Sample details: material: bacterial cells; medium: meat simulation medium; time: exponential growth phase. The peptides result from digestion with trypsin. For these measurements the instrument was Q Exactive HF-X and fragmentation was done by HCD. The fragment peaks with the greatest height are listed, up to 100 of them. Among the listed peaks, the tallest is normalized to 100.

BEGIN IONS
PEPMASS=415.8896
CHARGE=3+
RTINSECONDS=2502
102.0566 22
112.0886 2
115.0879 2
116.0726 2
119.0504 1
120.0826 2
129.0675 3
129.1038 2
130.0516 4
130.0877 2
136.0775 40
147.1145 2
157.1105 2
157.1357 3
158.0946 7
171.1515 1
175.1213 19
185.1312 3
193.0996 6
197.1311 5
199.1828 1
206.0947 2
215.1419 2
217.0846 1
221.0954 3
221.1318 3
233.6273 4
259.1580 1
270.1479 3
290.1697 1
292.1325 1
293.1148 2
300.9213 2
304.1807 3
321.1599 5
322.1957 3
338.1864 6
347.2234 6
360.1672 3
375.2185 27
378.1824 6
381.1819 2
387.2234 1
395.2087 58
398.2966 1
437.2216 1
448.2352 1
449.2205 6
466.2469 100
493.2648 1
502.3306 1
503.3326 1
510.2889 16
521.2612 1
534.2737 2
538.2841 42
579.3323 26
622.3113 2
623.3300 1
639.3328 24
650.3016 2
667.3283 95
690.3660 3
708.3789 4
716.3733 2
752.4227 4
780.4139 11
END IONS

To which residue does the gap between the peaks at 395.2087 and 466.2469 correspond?
Taking the difference yields 71.0382, in agreement with alanine (A), residue mass 71.0371.

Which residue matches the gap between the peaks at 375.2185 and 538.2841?
Observed 163.0656, residue mass 163.0633, matched to tyrosine (Y).

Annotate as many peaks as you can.
175.1213 (y1 +R) | 338.1864 (y2 +Y) | 395.2087 (y3 +G) | 466.2469 (y4 +A) | 233.6273 (y4^2+) | 579.3323 (y5 +I) | 290.1697 (y5^2+) | 708.3789 (y6 +E) | 304.1807 (b2 +RF) | 375.2185 (b3 +A) | 538.2841 (b4 +Y) | 667.3283 (b5 +E) | 780.4139 (b6 +I) | 157.1105 (y1-H2O) | 158.0946 (y1-NH3) | 321.1599 (y2-NH3) | 378.1824 (y3-NH3) | 448.2352 (y4-H2O) | 449.2205 (y4-NH3) | 690.3660 (y6-H2O) | 521.2612 (b4-NH3) | 650.3016 (b5-NH3) | 347.2234 (a3) | 510.2889 (a4) | 639.3328 (a5) | 752.4227 (a6) | 623.3300 (prec^2+) | 129.0675 (internal-AG) | 157.1357 (internal-IA-CO) | 185.1312 (internal-IA) | 193.0996 (internal-GY-CO) | 221.0954 (internal-GY) | 292.1325 (internal-AGY) | 293.1148 (internal-YE) | 102.0566 (immonium E) | 112.0886 (immonium R-NH3) | 120.0826 (immonium F) | 136.0775 (immonium Y)

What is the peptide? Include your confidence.
#1 RFAYEIAGYR	99%

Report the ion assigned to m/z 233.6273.
It is y4^2+ at m/z 233.6273: the last 4 residues (AGYR), charge 2+.

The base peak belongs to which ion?
The identity of the m/z 466.2469 peak is y4: the last 4 residues (AGYR), charge 1+.

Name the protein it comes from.
Small ribosomal subunit protein bS6 (rpsF, A0AB35G1K2, Leuconostoc gelidum), residues 48 to 57; it is shared, with other genes numbering 1.

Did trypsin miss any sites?
Missed sites: 1, after R1.